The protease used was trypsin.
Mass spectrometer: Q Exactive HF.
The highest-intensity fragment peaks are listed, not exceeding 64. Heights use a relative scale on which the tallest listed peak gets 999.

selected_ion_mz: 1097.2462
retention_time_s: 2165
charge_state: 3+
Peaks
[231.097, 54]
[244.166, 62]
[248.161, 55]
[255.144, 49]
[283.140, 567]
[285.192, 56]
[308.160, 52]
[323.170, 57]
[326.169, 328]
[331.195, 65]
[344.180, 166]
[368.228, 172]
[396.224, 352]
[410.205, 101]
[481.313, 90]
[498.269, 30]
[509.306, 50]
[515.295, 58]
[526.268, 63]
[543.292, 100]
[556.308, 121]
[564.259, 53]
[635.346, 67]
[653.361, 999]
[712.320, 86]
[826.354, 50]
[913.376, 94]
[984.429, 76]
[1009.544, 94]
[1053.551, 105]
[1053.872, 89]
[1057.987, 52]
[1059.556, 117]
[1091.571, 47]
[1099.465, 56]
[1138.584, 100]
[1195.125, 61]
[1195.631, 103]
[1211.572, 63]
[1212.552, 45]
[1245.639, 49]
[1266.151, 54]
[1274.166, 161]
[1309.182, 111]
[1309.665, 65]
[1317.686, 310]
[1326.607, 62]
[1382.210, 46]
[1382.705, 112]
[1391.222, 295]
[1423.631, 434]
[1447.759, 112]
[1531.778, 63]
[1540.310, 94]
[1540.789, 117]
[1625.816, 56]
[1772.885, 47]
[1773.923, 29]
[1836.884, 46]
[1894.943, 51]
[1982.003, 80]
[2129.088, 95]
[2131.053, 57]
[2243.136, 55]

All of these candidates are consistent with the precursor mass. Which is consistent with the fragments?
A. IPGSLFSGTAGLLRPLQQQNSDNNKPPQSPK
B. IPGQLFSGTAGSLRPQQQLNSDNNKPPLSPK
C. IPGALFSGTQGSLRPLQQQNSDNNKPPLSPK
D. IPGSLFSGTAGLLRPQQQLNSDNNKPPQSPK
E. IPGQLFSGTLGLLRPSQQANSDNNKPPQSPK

Option: E; peptide: IPGQLFSGTLGLLRPSQQANSDNNKPPQSPK.

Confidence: near certain
Peaks accounted for: y2 (244.17), PGQ internal (283.14), PPQ internal (323.17), y3 (331.20), a4 (368.23), b4 (396.22), PPQS internal (410.21), a5 (481.31), b5 (509.31), PGQLF internal (543.29), y5 (556.31), y6-H2O (635.35), y6 (653.36), y9 (1009.54), y19^2+ (1053.55), y30^3+ (1059.56), p-NH3^3+ (1091.57), y21^2+ (1138.58), y22^2+ (1195.13), y22^2+ isotope (1195.63), y24^2+ (1274.17), y25-NH3^2+ (1309.18), y25^2+ (1317.69), y26-H2O^2+ (1382.21), y26-NH3^2+ (1382.71), y26^2+ (1391.22), y27^2+ (1447.76), y29-NH3^2+ (1531.78), y29^2+ (1540.31), y17 (1836.88)